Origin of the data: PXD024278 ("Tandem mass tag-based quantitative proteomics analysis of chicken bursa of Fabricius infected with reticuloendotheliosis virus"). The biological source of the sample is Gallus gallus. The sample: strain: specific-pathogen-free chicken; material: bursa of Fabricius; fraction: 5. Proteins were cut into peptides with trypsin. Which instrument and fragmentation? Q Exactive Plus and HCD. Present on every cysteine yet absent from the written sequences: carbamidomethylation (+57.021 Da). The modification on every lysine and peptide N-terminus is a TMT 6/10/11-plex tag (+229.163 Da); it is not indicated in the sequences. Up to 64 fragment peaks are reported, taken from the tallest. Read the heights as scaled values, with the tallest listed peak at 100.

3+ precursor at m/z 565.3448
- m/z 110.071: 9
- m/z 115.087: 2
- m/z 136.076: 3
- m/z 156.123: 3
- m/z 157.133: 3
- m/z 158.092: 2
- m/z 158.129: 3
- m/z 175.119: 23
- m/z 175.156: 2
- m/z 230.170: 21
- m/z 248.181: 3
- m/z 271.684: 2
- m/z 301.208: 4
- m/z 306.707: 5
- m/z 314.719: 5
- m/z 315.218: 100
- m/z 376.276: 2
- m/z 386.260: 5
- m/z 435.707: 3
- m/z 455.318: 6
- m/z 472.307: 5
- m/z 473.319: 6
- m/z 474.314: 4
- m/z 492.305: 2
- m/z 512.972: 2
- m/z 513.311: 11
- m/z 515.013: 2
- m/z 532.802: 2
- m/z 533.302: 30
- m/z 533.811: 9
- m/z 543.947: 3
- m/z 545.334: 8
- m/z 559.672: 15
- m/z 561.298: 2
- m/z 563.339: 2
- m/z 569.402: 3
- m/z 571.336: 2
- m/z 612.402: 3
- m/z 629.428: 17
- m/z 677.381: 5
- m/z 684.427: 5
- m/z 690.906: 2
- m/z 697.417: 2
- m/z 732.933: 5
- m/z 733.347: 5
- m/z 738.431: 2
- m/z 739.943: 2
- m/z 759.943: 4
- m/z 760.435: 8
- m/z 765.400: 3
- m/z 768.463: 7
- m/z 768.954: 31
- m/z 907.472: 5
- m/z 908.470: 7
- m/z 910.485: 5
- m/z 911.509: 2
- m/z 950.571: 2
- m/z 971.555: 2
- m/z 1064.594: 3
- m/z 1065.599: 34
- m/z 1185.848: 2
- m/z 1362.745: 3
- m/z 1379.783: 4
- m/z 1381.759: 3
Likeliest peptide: AYKEDPKR
Assignment confidence: 0.80
Precursor neutral mass: 1693.013 Da
Fragment ions: 315.22 = y3^2+, 1065.60 = b5, 533.30 = b5^2+, 175.12 = y1, 230.17 = whole tag, 629.43 = y3, 559.67 = parent-NH3^3+, 455.32 = internal PK, 306.71 = y3-NH3^2+, 301.21 = b1, 612.40 = y3-NH3, 136.08 = imm. Y, 765.40 = internal YKED, 950.57 = b4, 697.42 = y7^2+, 158.09 = y1-NH3
Probably co-isolated: YVANM(ox)HGDETVGR (3+), giving 492.31 = b2, 561.30 = y5, 563.34 = b3, 677.38 = b4, 733.35 = y7